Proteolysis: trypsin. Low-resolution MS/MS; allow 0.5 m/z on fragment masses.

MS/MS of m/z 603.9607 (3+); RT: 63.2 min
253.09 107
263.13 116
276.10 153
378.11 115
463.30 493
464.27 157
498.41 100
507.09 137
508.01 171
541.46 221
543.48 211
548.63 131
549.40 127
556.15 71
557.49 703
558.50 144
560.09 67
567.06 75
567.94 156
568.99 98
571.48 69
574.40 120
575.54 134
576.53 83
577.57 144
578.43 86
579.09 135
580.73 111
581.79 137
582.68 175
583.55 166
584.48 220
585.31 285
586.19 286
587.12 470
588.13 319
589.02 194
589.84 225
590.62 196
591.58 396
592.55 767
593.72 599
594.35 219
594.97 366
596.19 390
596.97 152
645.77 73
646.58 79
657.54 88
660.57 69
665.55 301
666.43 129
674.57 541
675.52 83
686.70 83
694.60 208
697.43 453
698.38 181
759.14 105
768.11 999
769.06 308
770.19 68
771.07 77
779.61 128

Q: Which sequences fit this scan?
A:
* FQFPHNDQVSFPIPH	0.99

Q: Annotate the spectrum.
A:
768.11  y13^2
557.49  b9^2
674.57  b11^2
463.30  y4
697.43  y6
694.60  y12^2
698.38  y6 M+1
508.01  b8^2
464.27  y4 M+1
276.10  b2
577.57  y10^2
779.61  b13^2
253.09  y2
645.77  y11^2

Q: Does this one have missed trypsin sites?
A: No missed sites.

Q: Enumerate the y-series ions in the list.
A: y2, y4, y6, y10, y11, y12 and y13.

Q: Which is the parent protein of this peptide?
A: ABC transporter, permease protein (NCTC8181_01153, A0A076Z185, Streptococcus agalactiae), residues 727 to 741; number of other genes with the same peptide: 4.